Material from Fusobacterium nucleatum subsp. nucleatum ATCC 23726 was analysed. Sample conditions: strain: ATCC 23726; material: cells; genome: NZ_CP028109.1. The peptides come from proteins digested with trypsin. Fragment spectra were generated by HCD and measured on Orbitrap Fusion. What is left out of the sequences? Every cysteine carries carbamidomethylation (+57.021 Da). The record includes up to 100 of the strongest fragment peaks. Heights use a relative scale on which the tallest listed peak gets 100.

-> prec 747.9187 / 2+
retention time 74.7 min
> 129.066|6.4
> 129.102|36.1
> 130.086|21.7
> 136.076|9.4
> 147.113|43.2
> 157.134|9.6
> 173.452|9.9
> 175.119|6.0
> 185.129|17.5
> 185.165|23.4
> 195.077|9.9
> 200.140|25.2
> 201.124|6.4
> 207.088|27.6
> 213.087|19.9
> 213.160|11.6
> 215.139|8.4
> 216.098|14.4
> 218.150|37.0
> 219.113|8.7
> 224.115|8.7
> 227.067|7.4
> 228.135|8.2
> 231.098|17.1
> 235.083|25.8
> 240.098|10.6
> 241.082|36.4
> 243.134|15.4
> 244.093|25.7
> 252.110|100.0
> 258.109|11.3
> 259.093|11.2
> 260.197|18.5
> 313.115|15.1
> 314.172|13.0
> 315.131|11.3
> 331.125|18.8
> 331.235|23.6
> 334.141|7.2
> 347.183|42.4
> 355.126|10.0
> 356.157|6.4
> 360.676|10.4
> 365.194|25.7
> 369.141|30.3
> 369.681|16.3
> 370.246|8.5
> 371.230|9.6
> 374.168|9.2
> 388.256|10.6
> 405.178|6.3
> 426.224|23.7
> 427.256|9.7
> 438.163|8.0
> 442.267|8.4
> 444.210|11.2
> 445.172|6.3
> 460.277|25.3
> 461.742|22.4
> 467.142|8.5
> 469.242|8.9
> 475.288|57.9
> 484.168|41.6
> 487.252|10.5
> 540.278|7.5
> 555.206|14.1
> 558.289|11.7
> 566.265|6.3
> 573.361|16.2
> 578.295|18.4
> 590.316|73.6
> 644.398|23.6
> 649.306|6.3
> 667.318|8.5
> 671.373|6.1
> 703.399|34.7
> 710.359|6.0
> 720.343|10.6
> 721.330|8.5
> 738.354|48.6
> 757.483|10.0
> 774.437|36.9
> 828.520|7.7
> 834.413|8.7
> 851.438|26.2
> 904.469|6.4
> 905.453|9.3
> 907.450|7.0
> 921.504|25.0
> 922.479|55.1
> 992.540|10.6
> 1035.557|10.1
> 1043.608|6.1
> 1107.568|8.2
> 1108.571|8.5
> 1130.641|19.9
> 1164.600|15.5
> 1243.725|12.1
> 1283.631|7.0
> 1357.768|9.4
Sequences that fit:
  HNISNTAIAIELAK, 99%
Mods: none
Share of listed intensity explained: 53%
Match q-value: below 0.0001
Taxon: Fusobacterium nucleatum
Order taken from the database: none
Peak assignments:
b2: 252.110
b9: 922.479
b7: 738.354
y1: 147.113
b3-H2O: 347.183
y2: 218.150
y1-H2O: 129.102
b8: 851.438
b2-NH3: 235.083
b3: 365.194
y4: 460.277
y2-H2O: 200.140
b8++: 426.224
y6: 644.398
y3: 331.235
b9++: 461.742
y1-NH3: 130.086
y11: 1130.641
int. AI: 185.129
b7++: 369.681
y5: 573.361
b11: 1164.600
int. IE: 243.134
int. NT: 216.098
int. AIE: 314.172
y12: 1243.725
b7-H2O: 720.343
b7-H2O++: 360.676
b10: 1035.557
y7: 757.483
int. IAIE: 427.256
int. AI-CO: 157.134
y13: 1357.768
b9-NH3: 905.453
int. SNTA: 374.168
a2: 224.115
b8-NH3: 834.413
b6: 667.318
b7-NH3: 721.330
int. IE-CO: 215.139
y4-H2O: 442.267
int. NI: 228.135
y8: 828.520
b9-H2O: 904.469
y2-NH3: 201.124
b6-H2O: 649.306
b5: 566.265
y10: 1043.608
a7: 710.359
Likely also present: EEQDAFALDSQLK, charge 2, m/z 747.36; its peaks: b2 259.093, y2 260.197, y3 388.256, y4 475.288, y5 590.316, y6 703.399, y7 774.437, y8 921.504, y9 992.540, y10 1107.568